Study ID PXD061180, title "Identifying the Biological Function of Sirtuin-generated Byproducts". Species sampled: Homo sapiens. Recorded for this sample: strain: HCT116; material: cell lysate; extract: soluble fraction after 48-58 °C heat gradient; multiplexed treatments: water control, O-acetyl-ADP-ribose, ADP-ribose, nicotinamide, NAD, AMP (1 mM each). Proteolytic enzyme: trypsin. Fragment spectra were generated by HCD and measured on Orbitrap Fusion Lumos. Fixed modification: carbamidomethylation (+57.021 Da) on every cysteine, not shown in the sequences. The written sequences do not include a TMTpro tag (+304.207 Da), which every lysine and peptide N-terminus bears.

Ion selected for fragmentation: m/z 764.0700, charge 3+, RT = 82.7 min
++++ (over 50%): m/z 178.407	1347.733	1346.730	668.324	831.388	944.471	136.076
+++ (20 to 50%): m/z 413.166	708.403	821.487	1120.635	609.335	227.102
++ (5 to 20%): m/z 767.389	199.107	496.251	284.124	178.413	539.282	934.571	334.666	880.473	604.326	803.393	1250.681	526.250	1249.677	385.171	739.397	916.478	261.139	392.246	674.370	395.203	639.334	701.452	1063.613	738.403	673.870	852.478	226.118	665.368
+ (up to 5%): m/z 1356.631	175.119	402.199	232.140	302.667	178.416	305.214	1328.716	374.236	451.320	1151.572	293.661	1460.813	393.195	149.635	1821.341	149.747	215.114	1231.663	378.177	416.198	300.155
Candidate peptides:
1. SM[Oxidation]EYIPEGEILVITYGR, probability 0.99
Modified residues: oxidation on M2
Monoisotopic mass: 2289.1887 Da
Precursor mass error: -0.2 ppm
Share of listed intensity explained: 79%
Bonds covered: 16 of 16
Precursor neutral mass: 2289.188 Da
Termini: one end was not made by the enzyme
Fragment ions: immonium Y = 136.076 | y1 = 175.119 | PE-CO internal = 199.107 | y2-NH3 = 215.114 | PE internal = 227.102 | y2 = 232.140 | PEG internal = 284.124 | GEI internal = 300.155 | cleaved tag = 305.214 | y3-NH3 = 378.177 | b1 = 392.246 | y3 = 395.203 | PEGE internal = 413.166 | y4 = 496.251 | PEGEI internal = 526.250 | b2 = 539.282 | b3-CH4SO = 604.326 | y5 = 609.335 | PEGEIL internal = 639.334 | b3 = 668.324 | y12 2+ = 673.870 | y12 2+ iso1 = 674.370 | y6 = 708.403 | b4-CH4SO = 767.389 | a4 = 803.393 | y7 = 821.487 | b4 = 831.388 | b5-CH4SO = 880.473 | a5 = 916.478 | y8 = 934.571 | b5 = 944.471 | y9 = 1063.613 | y10 = 1120.635 | y11-H2O = 1231.663 | y11 = 1249.677 | y11 iso1 = 1250.681 | y12-H2O = 1328.716 | y12 = 1346.730 | y12 iso1 = 1347.733 | b9 = 1356.631